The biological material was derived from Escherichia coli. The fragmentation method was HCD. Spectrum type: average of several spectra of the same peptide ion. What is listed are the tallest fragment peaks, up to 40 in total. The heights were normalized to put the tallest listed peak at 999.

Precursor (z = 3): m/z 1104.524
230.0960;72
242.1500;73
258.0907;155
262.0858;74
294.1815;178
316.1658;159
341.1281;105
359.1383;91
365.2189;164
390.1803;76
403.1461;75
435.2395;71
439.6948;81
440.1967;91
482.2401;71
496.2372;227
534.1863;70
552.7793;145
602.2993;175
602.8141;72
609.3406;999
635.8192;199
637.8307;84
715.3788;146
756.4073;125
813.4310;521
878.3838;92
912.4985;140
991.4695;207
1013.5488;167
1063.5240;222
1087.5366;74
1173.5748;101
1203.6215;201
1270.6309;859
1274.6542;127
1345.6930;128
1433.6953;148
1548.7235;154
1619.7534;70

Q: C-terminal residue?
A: Lysine, written K.

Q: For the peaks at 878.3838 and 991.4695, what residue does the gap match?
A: The gap amounts to 113.0857; the matching residue is leucine or isoleucine (L/I) at residue mass 113.0841.

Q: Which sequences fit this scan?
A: C(+57.02)TKPGGYNLIVAAMDTADYPC(+57.02)TVGFPFAFK 99%

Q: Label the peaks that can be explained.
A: 230.0960 is internal PC(+57.02)-CO | 242.1500 is internal VAA | 258.0907 is internal PC(+57.02) | 262.0858 is b2+ | 294.1815 is y2+ | 316.1658 is internal PFA | 341.1281 is internal PC(+57.02)T-H2O | 359.1383 is internal PC(+57.02)T | 365.2189 is y3+ | 390.1803 is b3+ | 403.1461 is internal DTAD | 439.6948 is b8++ | 496.2372 is b9++ | 552.7793 is b10++ | 602.2993 is internal PGGYNL | 609.3406 is y5+ | 635.8192 is y11++ | 637.8307 is b12++ | 756.4073 is y6+ | 813.4310 is y7+ | 878.3838 is b8+ | 912.4985 is y8+ | 991.4695 is b9+ | 1013.5488 is y9+ | 1173.5748 is y10+ | 1203.6215 is b11+ | 1270.6309 is y11+ | 1274.6542 is b12+ | 1345.6930 is b13+ | 1433.6953 is y12+ | 1548.7235 is y13+ | 1619.7534 is y14+